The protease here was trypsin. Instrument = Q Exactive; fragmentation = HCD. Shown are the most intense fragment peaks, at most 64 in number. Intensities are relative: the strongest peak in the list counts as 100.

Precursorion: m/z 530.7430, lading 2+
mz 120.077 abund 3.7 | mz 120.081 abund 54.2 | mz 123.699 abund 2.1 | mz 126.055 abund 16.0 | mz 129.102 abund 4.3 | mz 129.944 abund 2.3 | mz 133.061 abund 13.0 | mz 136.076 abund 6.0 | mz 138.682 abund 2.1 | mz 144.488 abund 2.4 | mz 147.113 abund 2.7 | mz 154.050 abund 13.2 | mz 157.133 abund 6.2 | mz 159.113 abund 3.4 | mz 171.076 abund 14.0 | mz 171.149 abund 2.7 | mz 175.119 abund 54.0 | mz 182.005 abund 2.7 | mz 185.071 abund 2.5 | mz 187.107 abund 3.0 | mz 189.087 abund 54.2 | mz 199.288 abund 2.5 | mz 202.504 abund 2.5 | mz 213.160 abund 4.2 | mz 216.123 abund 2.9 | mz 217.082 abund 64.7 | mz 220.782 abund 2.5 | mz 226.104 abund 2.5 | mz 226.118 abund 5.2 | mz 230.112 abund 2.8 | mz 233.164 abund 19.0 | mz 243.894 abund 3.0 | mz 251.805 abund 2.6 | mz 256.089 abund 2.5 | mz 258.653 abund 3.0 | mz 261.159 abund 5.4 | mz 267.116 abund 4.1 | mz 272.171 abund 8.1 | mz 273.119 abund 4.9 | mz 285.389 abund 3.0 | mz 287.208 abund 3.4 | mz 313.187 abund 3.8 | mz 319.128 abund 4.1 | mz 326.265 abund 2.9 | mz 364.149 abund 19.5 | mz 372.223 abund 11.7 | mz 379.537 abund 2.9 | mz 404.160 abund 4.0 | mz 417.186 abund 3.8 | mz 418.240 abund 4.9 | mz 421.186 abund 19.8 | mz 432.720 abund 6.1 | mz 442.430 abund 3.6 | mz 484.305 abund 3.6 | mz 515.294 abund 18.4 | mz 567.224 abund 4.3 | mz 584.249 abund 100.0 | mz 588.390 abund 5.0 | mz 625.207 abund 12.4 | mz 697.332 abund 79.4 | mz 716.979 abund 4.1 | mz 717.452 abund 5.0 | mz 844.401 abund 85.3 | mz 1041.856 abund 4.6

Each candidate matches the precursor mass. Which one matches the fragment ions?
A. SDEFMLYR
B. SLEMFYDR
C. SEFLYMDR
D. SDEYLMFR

Option C. Matches among the b and y ions: 1 for A, 1 for B, 7 for C and 1 for D.

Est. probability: 99%
Annotated peaks:
m/z 175.12: y1
m/z 421.19: y3
m/z 584.25: y4
m/z 697.33: y5
m/z 844.40: y6
m/z 217.08: b2
m/z 364.15: b3
m/z 273.12: y2-NH3
m/z 404.16: y3-NH3
m/z 567.22: y4-NH3
m/z 189.09: a2
m/z 233.16: int FL-CO
m/z 261.16: int FL
m/z 120.08: immonium F
m/z 136.08: immonium Y